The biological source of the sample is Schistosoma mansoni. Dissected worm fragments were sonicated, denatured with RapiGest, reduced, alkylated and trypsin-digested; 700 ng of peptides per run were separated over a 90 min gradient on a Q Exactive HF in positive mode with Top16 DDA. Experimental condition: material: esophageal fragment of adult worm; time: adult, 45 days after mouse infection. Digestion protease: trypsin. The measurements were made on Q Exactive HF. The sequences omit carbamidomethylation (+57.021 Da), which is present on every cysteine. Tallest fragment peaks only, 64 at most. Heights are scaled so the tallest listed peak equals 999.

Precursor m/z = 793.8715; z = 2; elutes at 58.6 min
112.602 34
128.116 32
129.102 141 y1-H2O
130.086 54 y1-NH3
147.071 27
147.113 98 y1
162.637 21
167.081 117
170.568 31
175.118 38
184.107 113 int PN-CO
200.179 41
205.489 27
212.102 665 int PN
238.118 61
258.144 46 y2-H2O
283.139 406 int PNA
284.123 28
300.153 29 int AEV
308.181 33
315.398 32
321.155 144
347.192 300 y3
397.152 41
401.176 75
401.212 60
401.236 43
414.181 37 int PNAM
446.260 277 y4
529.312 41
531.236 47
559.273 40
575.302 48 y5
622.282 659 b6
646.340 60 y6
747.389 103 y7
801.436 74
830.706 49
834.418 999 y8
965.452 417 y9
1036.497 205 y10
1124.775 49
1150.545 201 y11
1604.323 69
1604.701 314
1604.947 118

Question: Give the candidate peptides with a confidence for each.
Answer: (pyro)-QDLPNAMSTAEVAEK
How sure: 0.98

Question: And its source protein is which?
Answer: ADP-ribosylation factor (G4VDJ6), residues 128 to 142.

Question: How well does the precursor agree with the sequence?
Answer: Compared with the calculated m/z (793.8720), the error amounts to -0.6 ppm.

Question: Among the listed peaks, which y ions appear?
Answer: y1, y3, y4, y5, y6, y7, y8, y9, y10 and y11.

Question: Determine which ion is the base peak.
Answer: The peak at m/z 834.418 is y8: the last 8 residues (STAEVAEK), charge 1+.